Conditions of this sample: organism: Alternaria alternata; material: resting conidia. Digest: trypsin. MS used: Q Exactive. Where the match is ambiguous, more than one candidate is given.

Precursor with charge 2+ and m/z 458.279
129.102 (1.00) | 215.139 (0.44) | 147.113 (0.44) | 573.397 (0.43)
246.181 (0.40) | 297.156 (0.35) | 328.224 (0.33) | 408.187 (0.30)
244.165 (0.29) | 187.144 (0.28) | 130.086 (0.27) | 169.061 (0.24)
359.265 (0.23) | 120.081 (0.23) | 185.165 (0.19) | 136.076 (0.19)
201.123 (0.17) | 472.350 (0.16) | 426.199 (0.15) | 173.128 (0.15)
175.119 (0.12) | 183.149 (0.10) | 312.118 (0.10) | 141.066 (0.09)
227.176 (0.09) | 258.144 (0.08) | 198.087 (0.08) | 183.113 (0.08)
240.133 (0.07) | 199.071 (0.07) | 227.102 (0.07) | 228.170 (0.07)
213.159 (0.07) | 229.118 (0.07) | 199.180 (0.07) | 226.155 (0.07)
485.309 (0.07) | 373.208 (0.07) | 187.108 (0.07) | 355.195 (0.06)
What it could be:
1. EGGVTLLVK (high, 99%)
PTMs: none | Monoisotopic mass: 914.5437 Da | Share of listed intensity explained: 50% | Residues whose order the peaks leave open: E1-V4
Marked peaks: 129.10 is y1-H2O | 130.09 is y1-NH3 | 147.11 is y1 | 169.06 is b2-H2O | 228.17 is y2-H2O | 240.13 is internal GVT-H2O | 246.18 is y2 | 258.14 is internal GVT | 328.22 is y6-NH3^2 | 359.27 is y3 | 426.20 is b5-H2O | 472.35 is y4 | 573.40 is y5